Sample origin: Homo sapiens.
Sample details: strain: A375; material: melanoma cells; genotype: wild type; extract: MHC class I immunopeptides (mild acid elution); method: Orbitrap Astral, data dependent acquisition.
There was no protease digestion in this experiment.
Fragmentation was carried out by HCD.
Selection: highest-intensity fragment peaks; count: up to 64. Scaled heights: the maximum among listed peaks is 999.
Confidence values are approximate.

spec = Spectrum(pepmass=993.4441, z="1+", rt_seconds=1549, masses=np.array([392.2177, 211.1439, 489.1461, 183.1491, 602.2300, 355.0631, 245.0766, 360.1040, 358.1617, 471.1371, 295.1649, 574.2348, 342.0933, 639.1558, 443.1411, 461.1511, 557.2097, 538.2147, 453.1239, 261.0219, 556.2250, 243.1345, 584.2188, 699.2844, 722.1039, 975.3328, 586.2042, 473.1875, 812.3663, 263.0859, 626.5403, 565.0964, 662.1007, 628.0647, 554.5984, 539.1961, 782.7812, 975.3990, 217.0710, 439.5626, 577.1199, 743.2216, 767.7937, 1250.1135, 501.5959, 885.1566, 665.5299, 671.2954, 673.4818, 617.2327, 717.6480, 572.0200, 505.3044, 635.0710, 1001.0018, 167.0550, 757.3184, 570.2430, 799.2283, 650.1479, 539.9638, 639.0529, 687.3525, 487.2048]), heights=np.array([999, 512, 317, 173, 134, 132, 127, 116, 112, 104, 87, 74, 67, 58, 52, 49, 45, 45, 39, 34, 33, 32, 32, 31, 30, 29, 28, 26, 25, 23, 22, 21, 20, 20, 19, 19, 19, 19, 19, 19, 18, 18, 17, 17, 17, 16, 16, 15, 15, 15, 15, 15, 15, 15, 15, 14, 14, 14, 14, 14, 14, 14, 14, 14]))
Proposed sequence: EDDEIPLY (confident)
Modifications: none | Theoretical neutral mass: 992.4339 Da | Error: +3.0 ppm | Intensity explained: 72% | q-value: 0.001 | Taxon: Homo sapiens | Neutral mass: 992.437 Da | Order not fixed by the main ion series: E1-D2
Interpreted peaks:
- int IP-CO, 183.1491
- int IP, 211.1439
- int EI, 243.1345
- b2+, 245.0766
- y2+, 295.1649
- int DEI, 358.1617
- b3+, 360.1040
- y3+, 392.2177
- a4+, 461.1511
- b4-H2O+, 471.1371
- int DDEI, 473.1875
- b4+, 489.1461
- y4+, 505.3044
- a5+, 574.2348
- b5-H2O+, 584.2188
- b5+, 602.2300
- b6+, 699.2844
- b7+, 812.3663